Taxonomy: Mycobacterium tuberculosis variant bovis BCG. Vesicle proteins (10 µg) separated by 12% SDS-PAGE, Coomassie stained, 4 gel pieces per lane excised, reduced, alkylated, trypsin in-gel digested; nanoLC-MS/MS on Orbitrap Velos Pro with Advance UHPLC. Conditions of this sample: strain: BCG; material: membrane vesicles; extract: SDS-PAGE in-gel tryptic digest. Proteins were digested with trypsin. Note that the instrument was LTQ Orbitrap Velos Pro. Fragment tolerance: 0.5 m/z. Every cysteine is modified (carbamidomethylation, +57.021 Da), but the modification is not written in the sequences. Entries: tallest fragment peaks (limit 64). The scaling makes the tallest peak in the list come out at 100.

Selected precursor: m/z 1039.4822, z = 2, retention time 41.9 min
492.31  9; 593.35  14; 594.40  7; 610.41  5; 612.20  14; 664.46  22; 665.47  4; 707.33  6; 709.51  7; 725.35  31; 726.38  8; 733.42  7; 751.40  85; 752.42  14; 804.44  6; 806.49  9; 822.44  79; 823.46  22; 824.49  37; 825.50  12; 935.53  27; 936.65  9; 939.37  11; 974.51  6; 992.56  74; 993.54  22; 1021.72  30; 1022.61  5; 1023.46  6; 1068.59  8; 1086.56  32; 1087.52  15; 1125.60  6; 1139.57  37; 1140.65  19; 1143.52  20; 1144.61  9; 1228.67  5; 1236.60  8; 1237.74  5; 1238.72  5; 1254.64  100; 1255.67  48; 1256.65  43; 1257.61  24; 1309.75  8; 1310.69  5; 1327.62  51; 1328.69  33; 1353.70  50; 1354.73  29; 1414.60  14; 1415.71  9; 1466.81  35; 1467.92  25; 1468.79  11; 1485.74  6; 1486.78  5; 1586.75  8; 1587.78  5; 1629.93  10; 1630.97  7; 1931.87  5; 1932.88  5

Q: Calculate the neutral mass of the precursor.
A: From (m/z − 1.00728) × 2 we get 2076.950 Da.

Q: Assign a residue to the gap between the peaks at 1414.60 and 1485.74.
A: Taking the difference yields 71.14, in agreement with alanine (A), residue mass 71.04.

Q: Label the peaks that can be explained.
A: y4 at 492.31; y5 +T at 593.35; y6 +A at 664.46; y7 +S at 751.40; y8 +A at 822.44; y9 +I at 935.53; y10 +G at 992.56; y11 +F at 1139.57; y12 +D at 1254.64; y13 +V at 1353.70; y14 +L at 1466.81; y15 +Y at 1629.93; b5 at 612.20; b6 +L at 725.35; b7 +V at 824.49; b8 +D at 939.37; b9 +F at 1086.56; b10 +G at 1143.52; b12 +IA at 1327.62; b13 +S at 1414.60; b14 +A at 1485.74; b15 +T at 1586.75; b18 +TDE at 1931.87; y7-H2O at 733.42; y8-H2O at 804.44; y10-H2O at 974.51; y12-H2O at 1236.60; b6-H2O at 707.33; b9-H2O at 1068.59; b10-H2O at 1125.60; b12-H2O at 1309.75; a11 at 1228.67; b7-H2O or y15-H2O++ at 806.49; y6 isotope at 665.47; b6 isotope at 726.38; y7 isotope at 752.42; y8 isotope at 823.46; b7 isotope at 825.50; y9 isotope at 936.65; y10 isotope at 993.54; b9 isotope at 1087.52; y11 isotope at 1140.65; b10 isotope at 1144.61; y12-H2O isotope at 1237.74; y12 isotope at 1255.67; b12 isotope at 1328.69; y13 isotope at 1354.73; b13 isotope at 1415.71; y14 isotope at 1467.92; b14 isotope at 1486.78; b15 isotope at 1587.78; y15 isotope at 1630.97; b18 isotope at 1932.88

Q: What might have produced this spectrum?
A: DDFAYLVDFGIASATTDEK [near certain]

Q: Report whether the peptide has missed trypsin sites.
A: There are none.